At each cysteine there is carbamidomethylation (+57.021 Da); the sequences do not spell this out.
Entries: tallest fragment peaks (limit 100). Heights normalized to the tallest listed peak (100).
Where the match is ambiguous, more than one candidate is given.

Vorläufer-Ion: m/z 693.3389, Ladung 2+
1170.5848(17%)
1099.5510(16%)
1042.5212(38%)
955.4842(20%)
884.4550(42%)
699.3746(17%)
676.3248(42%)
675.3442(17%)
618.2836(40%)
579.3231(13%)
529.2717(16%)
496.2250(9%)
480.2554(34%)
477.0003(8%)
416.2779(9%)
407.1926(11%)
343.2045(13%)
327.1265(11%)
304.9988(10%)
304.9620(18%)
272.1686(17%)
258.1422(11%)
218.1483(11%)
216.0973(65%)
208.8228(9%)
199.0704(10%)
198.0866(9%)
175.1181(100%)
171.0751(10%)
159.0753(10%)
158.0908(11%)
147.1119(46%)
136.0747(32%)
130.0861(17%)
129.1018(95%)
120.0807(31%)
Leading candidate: SQQSAGQGLGEAPR (prob. 99%)
Mods: none; Molecular formula: C55H92N20O22; Matched intensity: 45%; Backbone bonds with an ion: 9 of 13; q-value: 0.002; Source protein: Breakpoint cluster region protein (Bcr, Q6PAJ1); Residues: 216-229; Species: Mus musculus; Neutral mass: 1384.663 Da; Residues the ladder does not order: S1-Q2, G6-Q7, G8-L9, G10-E11
Marked peaks:
- y1, 175.1181
- b2, 216.0973
- y9, 884.4550
- y11, 1042.5212
- y10, 955.4842
- y2, 272.1686
- y12, 1170.5848
- y7, 699.3746
- y5, 529.2717
- y3, 343.2045
- y1-NH3, 158.0908
- b3-NH3, 327.1265
- SA internal, 159.0753
- b2-NH3, 199.0704
- b2-H2O, 198.0866

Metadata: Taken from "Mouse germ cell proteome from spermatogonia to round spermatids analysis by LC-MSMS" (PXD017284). The specimen is from Mus musculus. Sample details: material: male germ cells; fraction: fraction 1. Digestion: trypsin. Which instrument and fragmentation? Q Exactive HF and HCD.